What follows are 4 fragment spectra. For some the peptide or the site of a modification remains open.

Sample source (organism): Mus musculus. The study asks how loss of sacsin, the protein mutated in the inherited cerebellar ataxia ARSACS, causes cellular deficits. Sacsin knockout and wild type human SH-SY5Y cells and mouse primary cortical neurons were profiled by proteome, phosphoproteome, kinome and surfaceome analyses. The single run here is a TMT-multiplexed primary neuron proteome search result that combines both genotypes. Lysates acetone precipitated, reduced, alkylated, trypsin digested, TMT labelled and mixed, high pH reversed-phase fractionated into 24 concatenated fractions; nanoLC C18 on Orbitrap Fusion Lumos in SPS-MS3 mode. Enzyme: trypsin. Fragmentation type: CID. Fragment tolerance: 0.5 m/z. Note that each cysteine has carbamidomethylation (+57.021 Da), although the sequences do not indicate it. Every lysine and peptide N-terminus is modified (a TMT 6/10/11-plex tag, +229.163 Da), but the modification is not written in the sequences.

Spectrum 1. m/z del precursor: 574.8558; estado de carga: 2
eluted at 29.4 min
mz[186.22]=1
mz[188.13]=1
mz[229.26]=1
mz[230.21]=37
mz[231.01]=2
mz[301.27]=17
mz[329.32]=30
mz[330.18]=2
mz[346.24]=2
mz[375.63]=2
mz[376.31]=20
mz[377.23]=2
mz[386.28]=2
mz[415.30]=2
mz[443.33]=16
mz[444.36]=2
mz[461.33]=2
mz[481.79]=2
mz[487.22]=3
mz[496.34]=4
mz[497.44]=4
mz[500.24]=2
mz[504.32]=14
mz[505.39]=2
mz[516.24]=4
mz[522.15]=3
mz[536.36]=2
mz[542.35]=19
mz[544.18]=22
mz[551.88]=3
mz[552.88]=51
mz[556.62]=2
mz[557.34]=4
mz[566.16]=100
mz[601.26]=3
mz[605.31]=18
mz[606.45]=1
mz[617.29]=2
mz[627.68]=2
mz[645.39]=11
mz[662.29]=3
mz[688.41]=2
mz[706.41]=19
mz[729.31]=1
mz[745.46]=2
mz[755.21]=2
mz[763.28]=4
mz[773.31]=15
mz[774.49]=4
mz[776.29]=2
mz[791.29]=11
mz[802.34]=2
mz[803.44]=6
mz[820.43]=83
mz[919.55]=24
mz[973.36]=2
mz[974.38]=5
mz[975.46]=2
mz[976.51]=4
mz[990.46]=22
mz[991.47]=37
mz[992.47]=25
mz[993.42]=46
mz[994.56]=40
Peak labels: 301.27 a1, 329.32 b1, 376.31 y1, 377.23 y1 13C, 386.28 b2, 504.32 y2, 505.39 y2 13C, 516.24 a4, 544.18 b4, 566.16 precursor-H2O++, 605.31 y3, 606.45 y3 13C, 617.29 a5, 645.39 b5, 662.29 y4, 763.28 y5, 773.31 b6, 774.49 b6 13C, 803.44 y6-NH3, 820.43 y6
Best candidate: VGTGTQK
P(correct): 65%
Other possibilities: GVTGTQK, 5%
The peaks leave doubt about the order of one residue pair.

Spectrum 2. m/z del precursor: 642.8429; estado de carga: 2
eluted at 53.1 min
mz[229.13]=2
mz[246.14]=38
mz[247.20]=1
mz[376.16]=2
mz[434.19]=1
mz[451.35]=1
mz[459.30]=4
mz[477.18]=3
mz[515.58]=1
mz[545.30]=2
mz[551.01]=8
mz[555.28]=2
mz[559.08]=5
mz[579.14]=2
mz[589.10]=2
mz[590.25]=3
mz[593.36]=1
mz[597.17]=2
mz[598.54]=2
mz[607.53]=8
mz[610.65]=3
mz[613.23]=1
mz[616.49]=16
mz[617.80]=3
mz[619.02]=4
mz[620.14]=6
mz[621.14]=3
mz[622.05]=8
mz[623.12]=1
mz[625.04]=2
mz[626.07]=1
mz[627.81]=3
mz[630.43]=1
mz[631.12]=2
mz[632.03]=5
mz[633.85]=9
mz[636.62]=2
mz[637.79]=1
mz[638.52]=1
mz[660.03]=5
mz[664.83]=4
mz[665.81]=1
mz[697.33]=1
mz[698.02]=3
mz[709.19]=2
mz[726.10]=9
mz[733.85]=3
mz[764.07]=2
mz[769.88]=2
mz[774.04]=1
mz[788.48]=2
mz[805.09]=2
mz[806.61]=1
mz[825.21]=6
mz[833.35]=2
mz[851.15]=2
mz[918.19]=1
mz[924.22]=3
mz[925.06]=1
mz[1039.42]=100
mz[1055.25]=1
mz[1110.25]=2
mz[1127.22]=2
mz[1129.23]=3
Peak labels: 246.14 y2, 559.08 y5, 579.14 b3-H2O, 633.85 precursor-H2O++, 726.10 b4, 825.21 b5, 833.35 y7-H2O, 924.22 b6, 925.06 b6 13C, 1039.42 b7
Best candidate: GFYEVVDAR
P(correct): 99%
Monoisotopic mass: 1283.6713 Da

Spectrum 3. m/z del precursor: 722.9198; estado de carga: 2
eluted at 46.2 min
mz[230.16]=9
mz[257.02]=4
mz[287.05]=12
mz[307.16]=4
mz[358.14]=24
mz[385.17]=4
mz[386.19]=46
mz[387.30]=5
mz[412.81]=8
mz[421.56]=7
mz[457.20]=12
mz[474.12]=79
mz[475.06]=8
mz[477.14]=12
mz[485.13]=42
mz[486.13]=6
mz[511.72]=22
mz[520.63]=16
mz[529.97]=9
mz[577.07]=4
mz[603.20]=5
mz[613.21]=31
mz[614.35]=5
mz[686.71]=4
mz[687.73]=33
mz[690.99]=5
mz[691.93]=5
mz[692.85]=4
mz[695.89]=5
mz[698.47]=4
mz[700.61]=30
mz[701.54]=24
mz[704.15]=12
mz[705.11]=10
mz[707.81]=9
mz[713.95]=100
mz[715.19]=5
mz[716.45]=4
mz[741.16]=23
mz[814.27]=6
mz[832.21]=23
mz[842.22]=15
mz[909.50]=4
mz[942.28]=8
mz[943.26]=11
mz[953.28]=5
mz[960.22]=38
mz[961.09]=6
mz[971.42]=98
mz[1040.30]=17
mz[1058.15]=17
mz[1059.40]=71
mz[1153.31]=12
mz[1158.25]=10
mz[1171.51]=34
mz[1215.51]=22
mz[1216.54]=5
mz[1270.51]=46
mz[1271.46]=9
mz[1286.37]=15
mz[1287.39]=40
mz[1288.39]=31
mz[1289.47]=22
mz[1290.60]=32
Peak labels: 257.02 y2-NH3, 287.05 b1, 358.14 a2, 386.19 b2, 387.30 b2 13C, 457.20 a3, 474.12 y4, 475.06 y4 13C, 485.13 b3, 486.13 b3 13C, 529.97 y9++, 603.20 y5, 613.21 b4, 614.35 b4 13C, 704.15 y6, 713.95 precursor-H2O++, 741.16 b5, 814.27 y7-H2O, 832.21 y7, 842.22 b6, 942.28 y8-H2O, 943.26 y8-NH3, 953.28 b7-H2O, 960.22 y8, 961.09 y8 13C, 971.42 b7, 1040.30 b8-H2O, 1059.40 y9, 1171.51 b9, 1270.51 b10, 1271.46 b10 13C
Best candidate: GVVQQTESLVR
P(correct): 99%
Monoisotopic mass: 1443.8248 Da

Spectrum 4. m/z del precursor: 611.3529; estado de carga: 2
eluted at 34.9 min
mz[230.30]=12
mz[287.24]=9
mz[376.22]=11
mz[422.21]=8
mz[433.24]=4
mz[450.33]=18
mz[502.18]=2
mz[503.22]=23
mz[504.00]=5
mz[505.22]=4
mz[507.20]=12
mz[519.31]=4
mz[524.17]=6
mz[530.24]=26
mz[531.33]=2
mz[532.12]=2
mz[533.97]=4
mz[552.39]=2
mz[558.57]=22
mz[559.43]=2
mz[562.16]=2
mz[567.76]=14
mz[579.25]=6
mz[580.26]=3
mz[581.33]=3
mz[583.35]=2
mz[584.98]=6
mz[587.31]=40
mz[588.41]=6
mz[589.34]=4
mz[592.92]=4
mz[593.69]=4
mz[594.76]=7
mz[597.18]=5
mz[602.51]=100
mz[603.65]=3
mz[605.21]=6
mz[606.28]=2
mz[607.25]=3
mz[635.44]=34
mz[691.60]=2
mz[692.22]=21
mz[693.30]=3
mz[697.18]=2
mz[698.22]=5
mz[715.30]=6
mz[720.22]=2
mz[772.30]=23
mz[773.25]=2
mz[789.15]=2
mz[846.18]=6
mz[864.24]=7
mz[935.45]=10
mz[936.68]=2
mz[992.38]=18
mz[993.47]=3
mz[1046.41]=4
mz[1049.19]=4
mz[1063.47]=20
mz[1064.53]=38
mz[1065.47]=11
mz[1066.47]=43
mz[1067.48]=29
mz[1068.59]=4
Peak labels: 287.24 b1, 376.22 y1, 422.21 a2, 433.24 y2, 450.33 b2, 507.20 b3, 530.24 y3, 531.33 y3 13C, 587.31 y4, 588.41 y4 13C, 602.51 precursor-H2O++, 607.25 a4, 635.44 b4, 692.22 b5, 693.30 b5 13C, 715.30 y5, 772.30 y6 or b6-NH3, 846.18 b7, 935.45 y7
Best candidate: GYGQGPGK
P(correct): 99%
Monoisotopic mass: 1220.6919 Da